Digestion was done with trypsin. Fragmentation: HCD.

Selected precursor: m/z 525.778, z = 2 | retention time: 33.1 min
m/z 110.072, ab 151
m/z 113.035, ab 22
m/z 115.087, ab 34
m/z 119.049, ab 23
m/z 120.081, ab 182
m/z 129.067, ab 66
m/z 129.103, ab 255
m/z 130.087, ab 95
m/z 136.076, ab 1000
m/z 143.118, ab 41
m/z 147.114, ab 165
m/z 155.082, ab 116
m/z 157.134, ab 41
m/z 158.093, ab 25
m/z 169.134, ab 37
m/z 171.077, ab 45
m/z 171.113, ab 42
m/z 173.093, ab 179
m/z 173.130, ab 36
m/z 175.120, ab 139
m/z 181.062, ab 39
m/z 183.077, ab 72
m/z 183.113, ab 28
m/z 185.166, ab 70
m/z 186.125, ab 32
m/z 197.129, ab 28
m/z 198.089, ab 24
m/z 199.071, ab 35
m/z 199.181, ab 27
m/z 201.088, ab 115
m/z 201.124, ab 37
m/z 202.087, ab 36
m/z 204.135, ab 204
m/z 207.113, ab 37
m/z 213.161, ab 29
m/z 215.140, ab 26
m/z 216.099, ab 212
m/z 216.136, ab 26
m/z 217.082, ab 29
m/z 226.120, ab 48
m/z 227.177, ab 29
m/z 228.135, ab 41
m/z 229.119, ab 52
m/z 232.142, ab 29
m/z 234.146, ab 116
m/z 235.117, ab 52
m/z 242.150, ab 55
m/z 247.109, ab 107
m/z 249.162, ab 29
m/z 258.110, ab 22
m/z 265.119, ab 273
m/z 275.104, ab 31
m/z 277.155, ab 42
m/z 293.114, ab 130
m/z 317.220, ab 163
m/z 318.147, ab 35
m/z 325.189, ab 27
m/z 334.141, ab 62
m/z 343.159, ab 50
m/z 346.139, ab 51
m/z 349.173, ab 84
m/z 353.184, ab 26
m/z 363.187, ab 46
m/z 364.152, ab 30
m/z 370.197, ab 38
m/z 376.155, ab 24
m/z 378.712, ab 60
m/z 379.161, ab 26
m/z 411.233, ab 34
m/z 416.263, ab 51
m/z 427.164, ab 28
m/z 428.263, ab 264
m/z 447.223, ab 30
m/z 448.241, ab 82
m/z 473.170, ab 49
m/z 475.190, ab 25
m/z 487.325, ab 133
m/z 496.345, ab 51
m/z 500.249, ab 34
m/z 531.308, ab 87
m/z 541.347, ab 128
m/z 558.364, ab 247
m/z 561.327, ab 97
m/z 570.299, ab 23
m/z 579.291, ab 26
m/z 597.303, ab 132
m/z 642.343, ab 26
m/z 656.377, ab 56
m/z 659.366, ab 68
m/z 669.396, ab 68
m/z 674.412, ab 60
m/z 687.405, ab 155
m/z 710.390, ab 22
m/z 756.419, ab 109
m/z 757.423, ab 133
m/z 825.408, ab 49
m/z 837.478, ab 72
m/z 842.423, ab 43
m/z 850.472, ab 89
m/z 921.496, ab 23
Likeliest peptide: EAYEAGLLGK [99%]
Modified residues: none
Calculated monoisotopic mass: 1049.5393 Da
Cleavages seen: 7 of 9
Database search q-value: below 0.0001
Measured neutral mass: 1049.541 Da
Interpreted peaks:
- 147.114: y1
- 204.135: y2
- 317.220: y3
- 487.325: y5
- 558.364: y6
- 687.405: y7
- 850.472: y8
- 201.088: b2
- 364.152: b3
- 129.103: y1-H2O
- 130.087: y1-NH3
- 186.125: y2-H2O
- 669.396: y7-H2O
- 183.077: b2-H2O
- 346.139: b3-H2O
- 173.093: a2
- 242.150: internal AGL
- 258.110: internal EAG
- 136.076: Y immonium